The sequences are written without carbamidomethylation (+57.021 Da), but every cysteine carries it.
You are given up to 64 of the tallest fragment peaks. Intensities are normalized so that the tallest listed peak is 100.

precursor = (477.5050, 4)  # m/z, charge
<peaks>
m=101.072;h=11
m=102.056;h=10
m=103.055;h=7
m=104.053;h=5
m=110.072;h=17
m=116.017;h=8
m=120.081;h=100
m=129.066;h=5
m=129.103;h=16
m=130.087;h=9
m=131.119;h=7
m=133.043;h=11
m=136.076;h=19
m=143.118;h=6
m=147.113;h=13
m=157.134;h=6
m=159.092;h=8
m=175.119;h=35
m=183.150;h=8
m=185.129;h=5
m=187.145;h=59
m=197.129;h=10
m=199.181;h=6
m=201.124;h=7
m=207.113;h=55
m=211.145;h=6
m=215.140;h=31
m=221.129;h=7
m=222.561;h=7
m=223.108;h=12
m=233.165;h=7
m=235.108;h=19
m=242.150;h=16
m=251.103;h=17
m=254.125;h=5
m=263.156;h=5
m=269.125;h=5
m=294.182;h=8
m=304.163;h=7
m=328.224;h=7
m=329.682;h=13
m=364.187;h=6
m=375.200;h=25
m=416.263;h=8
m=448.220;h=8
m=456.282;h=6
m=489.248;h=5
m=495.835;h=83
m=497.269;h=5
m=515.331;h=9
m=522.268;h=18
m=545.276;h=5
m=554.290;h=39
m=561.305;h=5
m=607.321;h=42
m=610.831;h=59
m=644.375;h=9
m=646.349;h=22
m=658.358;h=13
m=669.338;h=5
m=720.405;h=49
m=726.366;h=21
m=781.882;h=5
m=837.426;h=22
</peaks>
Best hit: TILQCALNRPAFFAER 99%
Theoretical neutral mass: 1905.9883 Da
Intensity explained: 49%
Bond coverage: 13 of 15
Observed mass: 1905.991 Da
Order taken from the database: T1-I2, P10-A11
What each peak is: 101.07 is imm(Q), 102.06 is imm(E), 120.08 is imm(F), 133.04 is imm(C(cam)), 157.13 is int. AL-CO, 175.12 is y_1, 185.13 is int. AL, 187.15 is a_2, 197.13 is b_2-H2O, 215.14 is b_2, 242.15 is int. LQ, 304.16 is y_2, 328.22 is b_3, 375.20 is y_3, 456.28 is b_4, 497.27 is y_8++, 522.27 is y_4, 554.29 is y_9++, 610.83 is y_10++, 646.35 is y_11++, 669.34 is y_5, 726.37 is y_12++, 781.88 is y_13-NH3++, 837.43 is y_7

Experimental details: Sample species: Homo sapiens. Sample details: material: bladder tissue; method: LC-MS/MS, Q Exactive HF. Proteins were subjected to digestion with trypsin. Precursors were fragmented using HCD.